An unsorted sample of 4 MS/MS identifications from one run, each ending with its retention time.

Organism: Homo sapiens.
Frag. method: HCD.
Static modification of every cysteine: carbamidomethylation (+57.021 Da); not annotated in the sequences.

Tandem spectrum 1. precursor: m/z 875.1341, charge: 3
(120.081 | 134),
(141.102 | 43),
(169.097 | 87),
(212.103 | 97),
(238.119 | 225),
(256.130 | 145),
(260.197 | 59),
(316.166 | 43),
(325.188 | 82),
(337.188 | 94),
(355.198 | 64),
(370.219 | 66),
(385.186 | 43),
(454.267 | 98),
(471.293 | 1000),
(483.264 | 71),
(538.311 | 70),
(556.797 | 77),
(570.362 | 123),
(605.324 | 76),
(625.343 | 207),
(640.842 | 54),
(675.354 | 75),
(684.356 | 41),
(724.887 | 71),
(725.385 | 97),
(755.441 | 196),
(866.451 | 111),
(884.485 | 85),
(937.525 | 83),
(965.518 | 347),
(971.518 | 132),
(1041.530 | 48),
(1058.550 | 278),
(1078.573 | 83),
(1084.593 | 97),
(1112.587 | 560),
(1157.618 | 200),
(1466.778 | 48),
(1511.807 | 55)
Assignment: RVNPASPSGVFPASVVSSEGQVPNLK
Est. probability: 99%
Labelled peaks:
- 120.081: F immonium
- 141.102: internal PA-CO
- 169.097: internal PA
- 212.103: internal NP
- 238.119: internal PAS-H2O
- 256.130: internal PAS
- 260.197: y2
- 316.166: internal FPA
- 325.188: internal QVP
- 355.198: internal PASV
- 370.219: b3
- 454.267: y4-NH3
- 471.293: y4
- 483.264: b10^2
- 538.311: b5
- 556.797: b11^2
- 570.362: y5
- 605.324: b12^2
- 625.343: b6
- 640.842: b13^2
- 675.354: b14-H2O^2
- 684.356: b14^2
- 724.887: b15-H2O^2
- 725.385: b15-NH3^2
- 755.441: y7
- 866.451: b9
- 884.485: y8
- 937.525: a10
- 965.518: b10
- 971.518: y9
- 1041.530: y10-NH3
- 1058.550: y10
- 1084.593: a11
- 1112.587: b11
- 1157.618: y11
- 1466.778: b15
- 1511.807: y15
Retention time: 50.4 min

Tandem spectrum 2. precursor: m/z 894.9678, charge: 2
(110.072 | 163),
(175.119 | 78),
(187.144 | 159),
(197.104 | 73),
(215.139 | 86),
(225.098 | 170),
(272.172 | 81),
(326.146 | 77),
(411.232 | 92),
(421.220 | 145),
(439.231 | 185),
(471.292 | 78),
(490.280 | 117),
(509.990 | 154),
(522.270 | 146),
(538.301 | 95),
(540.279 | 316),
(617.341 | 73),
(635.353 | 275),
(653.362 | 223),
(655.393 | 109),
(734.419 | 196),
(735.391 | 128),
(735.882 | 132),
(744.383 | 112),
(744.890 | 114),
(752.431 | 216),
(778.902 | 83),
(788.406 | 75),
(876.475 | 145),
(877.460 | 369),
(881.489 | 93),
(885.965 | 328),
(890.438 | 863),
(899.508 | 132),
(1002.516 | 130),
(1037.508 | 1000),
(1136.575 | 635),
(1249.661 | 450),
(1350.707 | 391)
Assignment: TLSHTLVFPSSEAFPR
Est. probability: 99%
Labelled peaks:
- 110.072: H immonium
- 175.119: y1
- 187.144: a2
- 197.104: internal SH-CO
- 215.139: b2
- 225.098: internal SH
- 272.172: y2
- 326.146: internal SHT
- 421.220: b4-H2O
- 439.231: b4
- 490.280: y4
- 522.270: b5-H2O
- 540.279: b5
- 635.353: b6-H2O
- 653.362: b6
- 734.419: b7-H2O
- 744.383: y13^2
- 744.890: y13^2+i
- 752.431: b7
- 778.902: y14-H2O^2
- 881.489: b8-H2O
- 885.965: parent-H2O^2
- 890.438: y8
- 899.508: b8
- 1037.508: y9
- 1136.575: y10
- 1249.661: y11
- 1350.707: y12
Retention time: 50.6 min

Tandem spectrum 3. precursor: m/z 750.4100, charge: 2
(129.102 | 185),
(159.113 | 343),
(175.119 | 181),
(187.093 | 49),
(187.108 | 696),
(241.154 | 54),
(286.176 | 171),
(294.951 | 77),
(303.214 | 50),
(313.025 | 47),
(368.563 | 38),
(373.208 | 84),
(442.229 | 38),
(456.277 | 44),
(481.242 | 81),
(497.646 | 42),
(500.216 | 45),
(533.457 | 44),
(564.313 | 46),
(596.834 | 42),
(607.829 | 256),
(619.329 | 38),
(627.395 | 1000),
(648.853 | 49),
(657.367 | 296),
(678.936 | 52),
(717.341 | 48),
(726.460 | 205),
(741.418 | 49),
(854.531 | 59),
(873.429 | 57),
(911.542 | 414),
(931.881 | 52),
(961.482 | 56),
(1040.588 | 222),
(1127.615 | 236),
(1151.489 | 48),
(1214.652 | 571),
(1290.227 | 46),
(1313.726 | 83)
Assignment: SVVSSEGQVPNLKR
Est. probability: 90%
Labelled peaks:
- 159.113: a2
- 175.119: y1
- 187.108: b2
- 286.176: b3
- 303.214: y2
- 373.208: b4
- 442.229: b5-H2O
- 456.277: y8^2
- 564.313: y10^2
- 607.829: y11^2
- 627.395: y5
- 648.853: y12-NH3^2
- 657.367: y12^2
- 726.460: y6
- 873.429: b9
- 911.542: y8
- 1040.588: y9
- 1127.615: y10
- 1214.652: y11
- 1313.726: y12
Retention time: 33.3 min

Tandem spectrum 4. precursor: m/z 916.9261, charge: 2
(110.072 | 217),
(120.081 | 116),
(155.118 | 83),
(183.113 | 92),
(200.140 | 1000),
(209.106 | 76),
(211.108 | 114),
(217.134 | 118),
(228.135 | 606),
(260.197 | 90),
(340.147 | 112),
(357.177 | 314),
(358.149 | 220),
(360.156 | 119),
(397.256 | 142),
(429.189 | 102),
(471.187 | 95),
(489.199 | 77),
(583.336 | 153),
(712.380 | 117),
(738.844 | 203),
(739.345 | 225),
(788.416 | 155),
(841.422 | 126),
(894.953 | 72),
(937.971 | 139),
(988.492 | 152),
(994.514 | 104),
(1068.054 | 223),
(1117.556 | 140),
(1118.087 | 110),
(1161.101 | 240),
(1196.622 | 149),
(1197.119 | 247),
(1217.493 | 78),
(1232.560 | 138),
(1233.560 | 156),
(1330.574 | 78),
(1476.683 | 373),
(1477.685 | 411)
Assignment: NIEPFDEFEEWHLK
Est. probability: 99%
Labelled peaks:
- 110.072: H immonium
- 120.081: F immonium
- 200.140: a2
- 211.108: b2-NH3
- 228.135: b2
- 260.197: y2
- 340.147: b3-NH3
- 357.177: b3
- 360.156: internal PFD
- 397.256: y3
- 489.199: internal EPFD
- 583.336: y4
- 712.380: y5
- 738.844: y11^2
- 739.345: y11^2+i
- 841.422: y6
- 988.492: y7
- 1232.560: y9
- 1233.560: y9+i
- 1476.683: y11
- 1477.685: y11+i
Retention time: 59.1 min